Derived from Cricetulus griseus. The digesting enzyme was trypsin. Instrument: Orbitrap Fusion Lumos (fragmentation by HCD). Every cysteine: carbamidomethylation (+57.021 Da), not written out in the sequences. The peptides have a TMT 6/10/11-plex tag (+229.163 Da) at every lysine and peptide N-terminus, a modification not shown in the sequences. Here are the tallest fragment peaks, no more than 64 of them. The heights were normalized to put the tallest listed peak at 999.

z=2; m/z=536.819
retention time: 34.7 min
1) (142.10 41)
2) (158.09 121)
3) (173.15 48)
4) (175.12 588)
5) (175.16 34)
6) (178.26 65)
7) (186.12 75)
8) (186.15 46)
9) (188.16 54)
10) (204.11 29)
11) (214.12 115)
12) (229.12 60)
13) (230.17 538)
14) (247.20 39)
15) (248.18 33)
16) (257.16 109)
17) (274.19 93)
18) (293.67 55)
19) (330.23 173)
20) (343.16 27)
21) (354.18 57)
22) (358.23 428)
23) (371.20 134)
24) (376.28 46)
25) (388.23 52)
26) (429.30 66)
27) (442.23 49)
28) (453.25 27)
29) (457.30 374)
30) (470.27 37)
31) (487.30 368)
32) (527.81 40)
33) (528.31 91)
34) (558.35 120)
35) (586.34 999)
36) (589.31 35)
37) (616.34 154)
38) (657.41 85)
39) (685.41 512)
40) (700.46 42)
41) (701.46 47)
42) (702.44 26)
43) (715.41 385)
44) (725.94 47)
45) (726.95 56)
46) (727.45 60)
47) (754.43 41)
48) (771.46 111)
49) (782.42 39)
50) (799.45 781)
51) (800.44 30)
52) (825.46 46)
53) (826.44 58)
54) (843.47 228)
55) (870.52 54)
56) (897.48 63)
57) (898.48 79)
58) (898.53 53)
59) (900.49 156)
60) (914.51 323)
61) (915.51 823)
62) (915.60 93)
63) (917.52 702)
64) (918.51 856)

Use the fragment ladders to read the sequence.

The precursor at m/z 536.819, charge 2+, has a neutral mass of 1071.623 Da.

y fragments, read from the C-terminus, starting with one water and one proton (19.018):
y1 175.12: +156.10 = R
y2 274.19: +99.07 = V
y3 388.23: +114.04 = N
y4 487.30: +99.07 = V
y5 616.34: +129.04 = E
y6 715.41: +99.07 = V
Mass difference, last y ion to MH+: 357.22 = Q with the terminal +229.16

b ions: N-terminus first, starting mass one proton (1.007):
b1 358.23: +357.22 = Q with the terminal +229.16
b2 457.30: +99.07 = V
b3 586.34: +129.04 = E
b4 685.41: +99.07 = V
b5 799.45: +114.04 = N
b6 898.53: +99.08 = V
Gap between the last b ion and the whole peptide (MH+, less water): 156.09 = R

The match is the peptide QVEVNVR. Its calculated mass is 1071.624 Da.

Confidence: 99%
Marked peaks: 158.09 (y1-NH3), 175.12 (y1), 186.12 (int. VN-CO), 214.12 (int. VN), 229.12 (int. VE), 230.17 (intact tag), 257.16 (y2-NH3), 274.19 (y2), 330.23 (a1), 343.16 (int. EVN), 358.23 (b1), 371.20 (y3-NH3), 388.23 (y3), 429.30 (a2), 442.23 (int. VEVN), 457.30 (b2), 470.27 (y4-NH3), 487.30 (y4), 527.81 (prec-H2O 2+), 528.31 (prec-NH3 2+), 558.35 (a3), 586.34 (b3), 616.34 (y5), 657.41 (a4), 685.41 (b4), 715.41 (y6), 771.46 (a5), 782.42 (b5-NH3), 799.45 (b5), 870.52 (a6), 898.53 (b6)